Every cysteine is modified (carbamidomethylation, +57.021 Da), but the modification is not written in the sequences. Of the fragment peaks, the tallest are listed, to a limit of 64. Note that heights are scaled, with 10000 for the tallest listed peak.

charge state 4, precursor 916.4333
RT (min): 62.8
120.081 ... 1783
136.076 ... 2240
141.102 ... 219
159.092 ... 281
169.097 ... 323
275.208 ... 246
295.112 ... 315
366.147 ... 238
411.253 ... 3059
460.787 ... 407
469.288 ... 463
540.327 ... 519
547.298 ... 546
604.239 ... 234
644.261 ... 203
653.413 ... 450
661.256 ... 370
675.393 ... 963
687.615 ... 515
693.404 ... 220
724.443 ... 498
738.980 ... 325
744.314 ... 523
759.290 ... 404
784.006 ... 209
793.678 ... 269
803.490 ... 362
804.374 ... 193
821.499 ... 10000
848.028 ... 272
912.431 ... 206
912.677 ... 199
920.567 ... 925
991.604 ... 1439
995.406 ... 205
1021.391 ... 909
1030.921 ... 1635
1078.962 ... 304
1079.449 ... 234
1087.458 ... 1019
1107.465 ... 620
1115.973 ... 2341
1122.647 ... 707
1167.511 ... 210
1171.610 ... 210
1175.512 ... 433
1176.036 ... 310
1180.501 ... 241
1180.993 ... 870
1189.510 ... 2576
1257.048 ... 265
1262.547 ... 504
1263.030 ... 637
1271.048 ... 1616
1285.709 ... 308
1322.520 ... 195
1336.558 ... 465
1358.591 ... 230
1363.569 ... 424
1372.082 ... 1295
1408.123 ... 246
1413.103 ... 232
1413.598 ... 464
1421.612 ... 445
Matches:
#1 QDREDDFDWNPADRDNAIGFYMAVPALAGHKK | fairly high, 95%
Mods: none
Calculated monoisotopic mass: 3661.7008 Da
Matched intensity: 86%
Bonds covered: 19 of 31
Protein's organism: Homo sapiens
Observed mass: 3661.704 Da
Stretches of unproven order: Q1-D5, F7-D8, P11-N16, G29-H30
What each peak is: 120.081 -> F immonium; 136.076 -> Y immonium; 141.102 -> internal-PA-CO; 159.092 -> W immonium; 169.097 -> internal-PA; 275.208 -> y2; 295.112 -> internal-YM; 366.147 -> internal-YMA; 411.253 -> y8^2; 460.787 -> y9^2; 469.288 -> y4; 540.327 -> y5; 547.298 -> internal-PALAGH; 604.239 -> b9^2; 644.261 -> b5; 653.413 -> y6; 661.256 -> b10^2; 687.615 -> b17^3; 724.443 -> y7; 744.314 -> b19^3; 759.290 -> b6; 821.499 -> y8; 920.567 -> y9; 991.604 -> y10; 995.406 -> b16^2; 1021.391 -> b8; 1030.921 -> b17^2; 1087.458 -> b18^2; 1107.465 -> b19-NH3^2; 1115.973 -> b19^2; 1122.647 -> y11; 1171.610 -> y22^2; 1180.501 -> b20-H2O^2; 1180.993 -> b20-NH3^2; 1189.510 -> b20^2; 1271.048 -> b21^2; 1285.709 -> y12; 1336.558 -> b22^2; 1363.569 -> b23-NH3^2; 1372.082 -> b23^2; 1413.103 -> b24-NH3^2; 1413.598 -> b24-NH3^2 iso1; 1421.612 -> b24^2

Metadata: The sample analysed here came from Homo sapiens. The protein sample was treated with trypsin for digestion. These are HCD spectra.